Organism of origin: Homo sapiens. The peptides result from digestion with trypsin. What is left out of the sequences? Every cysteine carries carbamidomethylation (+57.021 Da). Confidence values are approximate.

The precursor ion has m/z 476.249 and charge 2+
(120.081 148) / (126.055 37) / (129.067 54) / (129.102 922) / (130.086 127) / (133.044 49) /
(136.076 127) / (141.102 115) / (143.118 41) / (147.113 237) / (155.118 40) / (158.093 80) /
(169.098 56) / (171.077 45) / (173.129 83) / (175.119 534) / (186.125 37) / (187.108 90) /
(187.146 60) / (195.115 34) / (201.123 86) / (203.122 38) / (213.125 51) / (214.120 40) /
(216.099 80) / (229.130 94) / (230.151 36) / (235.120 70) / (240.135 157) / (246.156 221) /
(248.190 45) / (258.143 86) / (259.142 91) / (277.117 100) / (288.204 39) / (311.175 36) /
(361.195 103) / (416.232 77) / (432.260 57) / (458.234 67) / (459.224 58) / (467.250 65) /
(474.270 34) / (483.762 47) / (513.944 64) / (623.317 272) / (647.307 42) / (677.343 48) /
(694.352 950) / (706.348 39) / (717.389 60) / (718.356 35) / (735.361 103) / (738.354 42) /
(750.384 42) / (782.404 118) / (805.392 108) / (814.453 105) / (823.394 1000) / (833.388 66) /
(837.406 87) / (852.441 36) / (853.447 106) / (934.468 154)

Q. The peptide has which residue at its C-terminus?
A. Arginine, symbol R.

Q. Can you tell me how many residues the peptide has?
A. Residues: 8.

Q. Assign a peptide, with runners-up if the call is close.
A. KEAFTEAR (0.99)

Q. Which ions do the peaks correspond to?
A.
120.08 F immonium
158.09 y1-17
175.12 y1
229.13 y2-17
230.15 a2
240.14 b2-18
246.16 y2
258.14 b2
311.18 b3-18
458.23 b4-18
459.22 b4-17
623.32 y5
694.35 y6
706.35 b6
805.39 y7-18
823.39 y7

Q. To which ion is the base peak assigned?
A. The peak at m/z 823.394 is y7: the last 7 residues (EAFTEAR), charge 1+.

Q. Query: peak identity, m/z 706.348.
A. m/z 706.348 is assigned as b6, that is, the first 6 residues (KEAFTE), charge 1+.

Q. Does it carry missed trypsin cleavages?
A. Yes, 1: after K1.